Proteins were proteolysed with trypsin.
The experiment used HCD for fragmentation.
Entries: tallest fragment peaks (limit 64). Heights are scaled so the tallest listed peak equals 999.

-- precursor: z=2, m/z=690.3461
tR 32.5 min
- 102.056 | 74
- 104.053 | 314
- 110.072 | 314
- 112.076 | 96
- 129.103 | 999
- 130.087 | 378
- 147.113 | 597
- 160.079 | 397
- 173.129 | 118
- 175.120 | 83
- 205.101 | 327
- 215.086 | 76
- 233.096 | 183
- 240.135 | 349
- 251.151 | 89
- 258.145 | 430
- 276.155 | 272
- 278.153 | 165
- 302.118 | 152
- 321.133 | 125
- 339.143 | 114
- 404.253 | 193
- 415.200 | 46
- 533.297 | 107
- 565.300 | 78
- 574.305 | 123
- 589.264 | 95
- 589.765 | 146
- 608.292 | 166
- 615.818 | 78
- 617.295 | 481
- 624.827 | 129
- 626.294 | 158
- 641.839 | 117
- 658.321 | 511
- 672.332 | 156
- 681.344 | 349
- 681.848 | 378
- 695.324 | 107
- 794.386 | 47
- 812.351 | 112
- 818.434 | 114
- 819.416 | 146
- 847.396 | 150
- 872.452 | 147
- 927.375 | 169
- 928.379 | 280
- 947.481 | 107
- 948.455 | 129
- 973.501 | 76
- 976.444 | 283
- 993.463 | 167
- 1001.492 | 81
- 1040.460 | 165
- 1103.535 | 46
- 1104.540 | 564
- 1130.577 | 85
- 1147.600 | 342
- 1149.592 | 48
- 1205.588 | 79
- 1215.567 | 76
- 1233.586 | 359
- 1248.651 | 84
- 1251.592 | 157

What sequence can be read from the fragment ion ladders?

From precursor m/z 690.3461 and charge 2+, the neutral mass comes to 1378.678 Da.

y-ion ladder, read starting at the C-terminus, from H2O plus a proton (19.018):
y1 147.113: +128.095 = K
y2 276.155: +129.042 = E
y3 404.253: +128.098 = K
y4 533.297: +129.044 = E
y6 818.434: +285.137 = a gap that may be E + R, or V + W (this step gives no order)
y7 947.481: +129.047 = E
y9 1147.600: +200.119 = a gap that may be L/I + S, or T + V (this step gives no order)
y10 1248.651: +101.051 = T
MH+ - last y ion: 131.03 = M

Reading from the N-terminal end, the b series starts at a proton (1.007):
b2 233.096: +232.089 = a gap that may be M + T (this step gives no order)
b? 847.396: +614.300 = a gap of unknown composition
b? 976.444: +129.048 = E
b? 1104.540: +128.096 = K
b? 1233.586: +129.046 = E
From the final b ion to the full peptide (MH+, water subtracted): 128.09 = K

These singly charged ions give only part of the sequence: MT<200.119>E<285.137>EKEK.

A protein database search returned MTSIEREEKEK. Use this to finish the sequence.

Gap 200.119 -> SI (200.116)
Gap 285.137 -> RE (285.144)
Its calculated mass is 1378.676 Da, and the precursor gives 1378.678.

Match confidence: very strong, 99%
Matched peaks:
102.056 Imm-E
104.053 Imm-M
129.103 y1-H2O
130.087 y1-NH3
147.113 y1
205.101 a2
215.086 b2-H2O
233.096 b2
258.145 y2-H2O
276.155 y2
302.118 b3-H2O
404.253 y3
415.200 b4-H2O
533.297 y4
565.300 y9-H2O^2
574.305 y9^2
608.292 b10-H2O^2
615.818 y10-H2O^2
617.295 b10^2
624.827 y10^2
681.344 precursor-H2O^2
681.848 precursor-H2O^2 M+1
818.434 y6
847.396 b7
947.481 y7
948.455 a8
976.444 b8
1104.540 b9
1130.577 y9-NH3
1147.600 y9
1205.588 a10
1215.567 b10-H2O
1233.586 b10
1248.651 y10